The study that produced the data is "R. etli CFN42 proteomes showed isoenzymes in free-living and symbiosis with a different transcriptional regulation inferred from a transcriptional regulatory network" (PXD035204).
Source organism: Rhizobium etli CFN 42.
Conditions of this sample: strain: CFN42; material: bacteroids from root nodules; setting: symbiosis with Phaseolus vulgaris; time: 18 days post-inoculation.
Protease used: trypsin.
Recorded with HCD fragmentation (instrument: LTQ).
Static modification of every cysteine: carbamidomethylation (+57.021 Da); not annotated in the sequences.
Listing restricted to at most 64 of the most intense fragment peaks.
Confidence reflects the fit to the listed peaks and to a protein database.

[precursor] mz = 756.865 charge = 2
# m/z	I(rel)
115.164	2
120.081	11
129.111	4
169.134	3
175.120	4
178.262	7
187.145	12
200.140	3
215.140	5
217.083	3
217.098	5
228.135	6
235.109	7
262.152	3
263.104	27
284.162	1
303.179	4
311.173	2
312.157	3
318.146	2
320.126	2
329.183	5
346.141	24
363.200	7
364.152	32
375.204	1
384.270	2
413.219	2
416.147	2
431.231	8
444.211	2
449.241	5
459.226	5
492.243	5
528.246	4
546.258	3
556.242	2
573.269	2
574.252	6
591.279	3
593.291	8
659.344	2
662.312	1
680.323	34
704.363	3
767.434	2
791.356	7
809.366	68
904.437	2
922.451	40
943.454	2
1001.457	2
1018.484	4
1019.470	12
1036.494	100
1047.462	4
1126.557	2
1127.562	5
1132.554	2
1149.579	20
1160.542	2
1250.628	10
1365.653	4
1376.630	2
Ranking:
  FDTINLESTETSR - almost certain, 99%
Chemical formula: C63H101N17O26 | Theoretical neutral mass: 1511.7104 Da | Share of listed intensity explained: 86% | Backbone bonds with an ion: 12 of 12 | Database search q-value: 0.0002 | Observed mass: 1511.715 Da
Identified fragments:
F immonium 120.081
y1 175.120
int(TI-CO) 187.145
int(IN-CO) 200.140
int(TI) 215.140
int(DT) 217.083
int(IN) 228.135
a2 235.109
y2 262.152
b2 263.104
int(TIN-H2O) 311.173
int(TIN) 329.183
b3-H2O 346.141
y3 363.200
b3 364.152
int(DTIN) 444.211
b4-H2O 459.226
y4 492.243
b5-H2O 573.269
b5-NH3 574.252
b5 591.279
y5 593.291
y6-H2O 662.312
y6 680.323
b6 704.363
y7-H2O 791.356
y7 809.366
y8-H2O 904.437
y8 922.451
y9-H2O 1018.484
y9-NH3 1019.470
y9 1036.494
y10-NH3 1132.554
y10 1149.579
y11 1250.628
y12 1365.653